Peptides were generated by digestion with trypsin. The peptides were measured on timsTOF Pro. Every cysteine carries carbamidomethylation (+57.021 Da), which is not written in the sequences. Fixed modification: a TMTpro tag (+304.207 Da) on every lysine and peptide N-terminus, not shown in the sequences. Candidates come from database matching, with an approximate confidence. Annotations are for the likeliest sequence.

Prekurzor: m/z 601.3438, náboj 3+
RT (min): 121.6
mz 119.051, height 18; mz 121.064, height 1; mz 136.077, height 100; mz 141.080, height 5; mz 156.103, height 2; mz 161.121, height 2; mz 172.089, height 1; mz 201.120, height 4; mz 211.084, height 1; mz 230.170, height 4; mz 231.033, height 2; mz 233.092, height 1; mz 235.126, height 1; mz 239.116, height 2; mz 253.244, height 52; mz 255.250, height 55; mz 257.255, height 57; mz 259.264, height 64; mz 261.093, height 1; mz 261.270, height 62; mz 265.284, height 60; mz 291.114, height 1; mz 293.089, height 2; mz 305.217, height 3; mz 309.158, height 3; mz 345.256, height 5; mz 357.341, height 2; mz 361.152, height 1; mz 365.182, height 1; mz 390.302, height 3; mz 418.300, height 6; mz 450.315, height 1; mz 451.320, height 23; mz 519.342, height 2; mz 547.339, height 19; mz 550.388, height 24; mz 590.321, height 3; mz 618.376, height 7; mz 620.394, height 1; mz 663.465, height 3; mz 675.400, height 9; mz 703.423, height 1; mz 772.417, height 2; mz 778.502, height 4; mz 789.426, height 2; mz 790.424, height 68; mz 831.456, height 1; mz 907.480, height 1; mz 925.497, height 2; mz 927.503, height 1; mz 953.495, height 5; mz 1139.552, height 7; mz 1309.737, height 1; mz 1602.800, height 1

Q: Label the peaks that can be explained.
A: {"136.077": "immonium Y", "305.217": "intact tag", "390.302": "a1", "418.300": "b1", "451.320": "y1", "519.342": "a2", "547.339": "b2", "550.388": "y2", "618.376": "b3", "663.465": "y3", "675.400": "b4", "772.417": "b5-H2O", "778.502": "y4", "790.424": "b5", "925.497": "a6", "953.495": "b6", "1139.552": "b8"}

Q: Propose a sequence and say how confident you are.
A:
- LEAGDYADLVK (firm, 99%)

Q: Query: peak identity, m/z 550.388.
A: The ion y2 accounts for m/z 550.388: the last 2 residues (VK), charge 1+.

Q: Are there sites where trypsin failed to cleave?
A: None were missed.

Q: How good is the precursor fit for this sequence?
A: m/z calculated: 601.3446. Resulting error: -1.3 ppm.